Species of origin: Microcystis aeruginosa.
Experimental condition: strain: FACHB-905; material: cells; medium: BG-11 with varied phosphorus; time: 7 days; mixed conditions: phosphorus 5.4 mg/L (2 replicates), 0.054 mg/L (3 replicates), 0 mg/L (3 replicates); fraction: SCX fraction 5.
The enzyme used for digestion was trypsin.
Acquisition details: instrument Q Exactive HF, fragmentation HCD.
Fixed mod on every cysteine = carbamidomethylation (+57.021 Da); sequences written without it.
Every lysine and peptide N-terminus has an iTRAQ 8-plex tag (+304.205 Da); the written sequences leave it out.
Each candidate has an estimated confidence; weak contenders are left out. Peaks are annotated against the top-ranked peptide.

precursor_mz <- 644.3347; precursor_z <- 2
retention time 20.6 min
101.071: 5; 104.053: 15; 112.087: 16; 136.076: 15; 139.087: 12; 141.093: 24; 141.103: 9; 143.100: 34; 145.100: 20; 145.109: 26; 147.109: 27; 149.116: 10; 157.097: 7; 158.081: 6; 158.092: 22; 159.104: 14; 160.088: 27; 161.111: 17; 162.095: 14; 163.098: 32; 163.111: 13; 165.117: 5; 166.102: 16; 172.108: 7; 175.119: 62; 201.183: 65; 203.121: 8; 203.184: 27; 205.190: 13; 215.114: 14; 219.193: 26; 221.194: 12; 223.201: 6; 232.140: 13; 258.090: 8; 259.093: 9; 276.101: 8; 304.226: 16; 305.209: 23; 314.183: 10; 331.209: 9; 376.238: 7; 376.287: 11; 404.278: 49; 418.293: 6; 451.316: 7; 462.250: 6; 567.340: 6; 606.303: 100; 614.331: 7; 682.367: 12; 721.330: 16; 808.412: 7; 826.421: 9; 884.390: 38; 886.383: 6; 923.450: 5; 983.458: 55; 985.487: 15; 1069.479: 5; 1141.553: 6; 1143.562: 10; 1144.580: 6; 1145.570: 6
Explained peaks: y1 +R (175.119), y2 +G (232.140), y3 +V (331.209), y4 +M (462.250), y6 +GS (606.303), y7 +D (721.330), y8 +Y (884.390), b1 +V (404.278), b2 +Y (567.340), b3 +D (682.367), b5 +GS (826.421), y1-17 (158.092), y2-17 (215.114), y3-17 (314.183), b5-18 (808.412), a1 (376.287), int GSM-18 (258.090), int GSM (276.101), imm. M (104.053), imm. R-17 (112.087), imm. Y (136.076)
First choice: VYDGSMVGR
ID confidence: 0.99
Modifications: only the fixed ones | Formula: C48[13C]7H90N15[15N]O17S | Cleavages seen: 7 of 8 | Species: Microcystis aeruginosa | Precursor neutral mass: 1286.655 Da | Order not fixed by the main ion series: G4-S5